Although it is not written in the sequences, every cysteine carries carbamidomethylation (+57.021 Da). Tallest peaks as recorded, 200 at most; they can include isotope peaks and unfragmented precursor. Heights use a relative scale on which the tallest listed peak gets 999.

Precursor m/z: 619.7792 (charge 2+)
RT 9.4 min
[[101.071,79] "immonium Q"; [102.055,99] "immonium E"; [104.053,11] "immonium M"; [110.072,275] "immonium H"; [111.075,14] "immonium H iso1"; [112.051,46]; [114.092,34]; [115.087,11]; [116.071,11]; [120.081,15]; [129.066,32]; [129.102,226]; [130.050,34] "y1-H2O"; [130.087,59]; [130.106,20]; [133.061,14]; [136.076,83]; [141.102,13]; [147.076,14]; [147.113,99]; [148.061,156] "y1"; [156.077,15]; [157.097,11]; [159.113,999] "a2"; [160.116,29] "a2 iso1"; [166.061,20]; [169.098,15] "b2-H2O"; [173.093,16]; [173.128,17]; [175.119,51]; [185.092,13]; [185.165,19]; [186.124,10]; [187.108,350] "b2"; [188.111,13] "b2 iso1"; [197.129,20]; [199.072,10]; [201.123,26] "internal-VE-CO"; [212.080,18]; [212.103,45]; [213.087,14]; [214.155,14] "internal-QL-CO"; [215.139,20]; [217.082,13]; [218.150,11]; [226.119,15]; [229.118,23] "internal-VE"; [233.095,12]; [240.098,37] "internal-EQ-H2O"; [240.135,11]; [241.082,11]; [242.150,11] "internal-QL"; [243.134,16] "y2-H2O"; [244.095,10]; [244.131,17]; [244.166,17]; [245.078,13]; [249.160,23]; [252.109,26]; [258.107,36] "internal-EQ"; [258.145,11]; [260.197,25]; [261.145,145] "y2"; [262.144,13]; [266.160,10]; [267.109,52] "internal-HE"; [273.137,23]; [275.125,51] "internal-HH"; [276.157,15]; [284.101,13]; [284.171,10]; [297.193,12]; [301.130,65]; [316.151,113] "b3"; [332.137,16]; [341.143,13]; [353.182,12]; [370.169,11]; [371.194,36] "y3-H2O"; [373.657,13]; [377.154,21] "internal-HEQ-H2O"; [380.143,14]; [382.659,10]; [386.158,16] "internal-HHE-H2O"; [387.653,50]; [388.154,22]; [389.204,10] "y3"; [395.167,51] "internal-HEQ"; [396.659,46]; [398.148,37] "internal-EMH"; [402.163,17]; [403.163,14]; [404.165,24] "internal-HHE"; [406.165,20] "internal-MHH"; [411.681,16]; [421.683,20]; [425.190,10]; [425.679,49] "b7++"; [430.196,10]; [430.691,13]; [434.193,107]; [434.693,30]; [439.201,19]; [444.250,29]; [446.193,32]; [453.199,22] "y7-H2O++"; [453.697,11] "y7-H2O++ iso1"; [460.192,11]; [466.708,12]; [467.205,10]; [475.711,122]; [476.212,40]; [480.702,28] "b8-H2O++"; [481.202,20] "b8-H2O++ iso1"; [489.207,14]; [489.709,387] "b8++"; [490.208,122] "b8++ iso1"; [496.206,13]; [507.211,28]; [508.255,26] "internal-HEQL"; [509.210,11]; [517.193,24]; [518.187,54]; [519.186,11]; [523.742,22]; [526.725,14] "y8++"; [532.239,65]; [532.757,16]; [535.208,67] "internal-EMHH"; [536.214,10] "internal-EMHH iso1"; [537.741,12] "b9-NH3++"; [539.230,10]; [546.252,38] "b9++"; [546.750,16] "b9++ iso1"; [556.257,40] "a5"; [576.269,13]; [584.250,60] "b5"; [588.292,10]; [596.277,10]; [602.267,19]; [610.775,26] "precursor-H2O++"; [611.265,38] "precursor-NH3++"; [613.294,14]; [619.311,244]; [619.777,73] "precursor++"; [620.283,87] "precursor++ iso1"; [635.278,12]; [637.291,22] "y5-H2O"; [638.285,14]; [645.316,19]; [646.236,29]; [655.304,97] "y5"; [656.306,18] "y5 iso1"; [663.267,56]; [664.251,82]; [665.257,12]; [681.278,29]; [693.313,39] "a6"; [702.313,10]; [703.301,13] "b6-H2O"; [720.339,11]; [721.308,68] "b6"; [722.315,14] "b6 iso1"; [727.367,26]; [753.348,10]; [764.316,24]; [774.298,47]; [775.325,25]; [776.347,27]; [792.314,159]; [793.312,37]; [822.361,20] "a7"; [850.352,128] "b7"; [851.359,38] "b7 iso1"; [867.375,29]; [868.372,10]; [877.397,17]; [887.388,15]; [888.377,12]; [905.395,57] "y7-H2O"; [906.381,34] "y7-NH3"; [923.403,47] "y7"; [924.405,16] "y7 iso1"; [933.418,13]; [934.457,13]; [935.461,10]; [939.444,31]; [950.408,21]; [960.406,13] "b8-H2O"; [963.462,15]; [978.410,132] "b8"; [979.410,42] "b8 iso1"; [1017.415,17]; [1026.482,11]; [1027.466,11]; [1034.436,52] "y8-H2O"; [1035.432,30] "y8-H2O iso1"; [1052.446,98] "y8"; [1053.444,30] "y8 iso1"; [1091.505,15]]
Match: SVEMHHEQLE
Match probability: 0.99
Modifications: none
Mass error: +3.3 ppm
Matched intensity: 58%
Organism: Saccharomyces cerevisiae
Precursor neutral mass: 1237.544 Da
Peptide ends: one end was not made by the enzyme

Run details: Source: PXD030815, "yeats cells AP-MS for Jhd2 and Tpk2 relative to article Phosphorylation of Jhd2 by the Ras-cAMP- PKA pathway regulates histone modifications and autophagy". The analysed material came from Saccharomyces cerevisiae. For digestion, trypsin was used. Fragmentation by HCD; spectra measured on Q Exactive HF.